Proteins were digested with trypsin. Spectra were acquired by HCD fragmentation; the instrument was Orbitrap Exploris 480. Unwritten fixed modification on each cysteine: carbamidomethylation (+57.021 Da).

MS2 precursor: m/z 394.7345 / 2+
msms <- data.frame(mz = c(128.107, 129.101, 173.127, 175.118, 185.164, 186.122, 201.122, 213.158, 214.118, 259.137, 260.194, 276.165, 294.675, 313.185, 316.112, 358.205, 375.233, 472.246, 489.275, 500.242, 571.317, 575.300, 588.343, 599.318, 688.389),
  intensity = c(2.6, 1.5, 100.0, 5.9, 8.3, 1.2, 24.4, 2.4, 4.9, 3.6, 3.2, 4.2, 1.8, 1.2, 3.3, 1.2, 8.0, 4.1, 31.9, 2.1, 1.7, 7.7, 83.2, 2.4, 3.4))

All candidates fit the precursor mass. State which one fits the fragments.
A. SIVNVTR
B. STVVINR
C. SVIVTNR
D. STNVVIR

A
Counting the matched b and y ions gives 7 for A, 1 for B, 2 for C and 1 for D.

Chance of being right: 99%
Explained peaks:
m/z 173.13: a2
m/z 175.12: y1
m/z 185.16: int(IV-CO)
m/z 186.12: int(VN-CO)
m/z 201.12: b2
m/z 213.16: int(IV)
m/z 214.12: int(VN)
m/z 259.14: y2-NH3
m/z 276.17: y2
m/z 294.68: y5(2+)
m/z 313.19: int(VNV)
m/z 358.21: y3-NH3
m/z 375.23: y3
m/z 472.25: y4-NH3
m/z 489.28: y4
m/z 571.32: y5-NH3
m/z 588.34: y5